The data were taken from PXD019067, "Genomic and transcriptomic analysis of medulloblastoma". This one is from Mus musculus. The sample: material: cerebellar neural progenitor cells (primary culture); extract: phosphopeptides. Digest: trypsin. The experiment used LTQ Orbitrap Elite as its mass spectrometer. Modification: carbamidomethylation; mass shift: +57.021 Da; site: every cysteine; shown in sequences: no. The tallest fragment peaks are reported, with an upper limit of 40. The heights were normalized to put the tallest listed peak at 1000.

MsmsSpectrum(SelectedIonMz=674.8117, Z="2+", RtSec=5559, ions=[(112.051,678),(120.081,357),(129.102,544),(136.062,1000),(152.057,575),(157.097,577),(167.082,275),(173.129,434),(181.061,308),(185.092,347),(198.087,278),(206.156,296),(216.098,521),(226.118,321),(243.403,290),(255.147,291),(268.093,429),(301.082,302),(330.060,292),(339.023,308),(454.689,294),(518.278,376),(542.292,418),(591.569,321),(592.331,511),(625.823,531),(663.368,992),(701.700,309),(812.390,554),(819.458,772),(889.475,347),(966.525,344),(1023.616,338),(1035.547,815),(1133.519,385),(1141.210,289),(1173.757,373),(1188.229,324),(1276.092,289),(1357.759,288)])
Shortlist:
* SQS(+79.97)FGVASASSIK | high
Mods: phosphorylation on S3; Molecular formula: C54H90N15O23P; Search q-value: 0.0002; Protein: Smoothelin-like protein 2 (Smtnl2, Q8CI12); Location: 337-349; Precursor neutral mass: 1347.609 Da
Fragment matches:
592.331 → y6+
663.368 → y7+
819.458 → y9+
966.525 → y10+
1133.519 → y11+
216.098 → b2+
129.102 → y1-H2O+
1035.547 → y11-H3PO4+
518.278 → y11-H3PO4++
198.087 → b2-H2O+
625.823 → precursor-H3PO4++
120.081 → immonium F